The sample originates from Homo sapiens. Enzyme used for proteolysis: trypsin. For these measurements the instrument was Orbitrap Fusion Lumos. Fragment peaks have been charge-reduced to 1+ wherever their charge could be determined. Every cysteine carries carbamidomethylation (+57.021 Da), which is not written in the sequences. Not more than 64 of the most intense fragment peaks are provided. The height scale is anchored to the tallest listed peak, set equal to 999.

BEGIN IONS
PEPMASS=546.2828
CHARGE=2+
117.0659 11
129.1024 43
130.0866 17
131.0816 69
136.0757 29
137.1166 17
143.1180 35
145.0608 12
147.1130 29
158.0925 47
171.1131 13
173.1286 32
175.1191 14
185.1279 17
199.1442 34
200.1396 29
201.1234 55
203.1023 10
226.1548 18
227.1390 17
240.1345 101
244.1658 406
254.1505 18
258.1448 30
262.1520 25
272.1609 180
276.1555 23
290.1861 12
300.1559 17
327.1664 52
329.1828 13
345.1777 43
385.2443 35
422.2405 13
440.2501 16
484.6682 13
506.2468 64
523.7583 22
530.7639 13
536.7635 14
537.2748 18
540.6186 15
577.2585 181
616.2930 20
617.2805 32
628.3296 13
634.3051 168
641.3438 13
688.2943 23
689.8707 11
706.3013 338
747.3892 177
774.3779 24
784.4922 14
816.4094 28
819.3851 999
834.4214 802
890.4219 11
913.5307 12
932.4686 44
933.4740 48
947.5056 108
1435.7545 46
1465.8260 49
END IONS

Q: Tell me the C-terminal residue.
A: The residue is lysine (K).

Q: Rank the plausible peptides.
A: GSISIQTEEK - confident, 99%

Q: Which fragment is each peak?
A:
a_2	117.0659
y_1-18	129.1024
y_1-17	130.0866
b_2	145.0608
y_1	147.1130
b_3-18	240.1345
b_3	258.1448
y_2	276.1555
b_4-18	327.1664
SIQ internal	329.1828
b_4	345.1777
b_5-18	440.2501
y_4	506.2468
precursor-18^2+	537.2748
y_5-18	616.2930
y_5-17	617.2805
y_5	634.3051
y_6	747.3892
b_8	816.4094
y_7	834.4214
y_8	947.5056

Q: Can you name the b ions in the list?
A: b2, b3, b4 and b8.

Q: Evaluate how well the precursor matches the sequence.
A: Referenced to the computed m/z of 546.2826, the error is +0.4 ppm.

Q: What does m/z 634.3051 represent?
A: The peak at m/z 634.3051 comes from y_5, that is, the last 5 residues (QTEEK), charge 1+.

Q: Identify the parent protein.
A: Semenogelin-2 (SEMG2, Q02383), residues 312 to 321.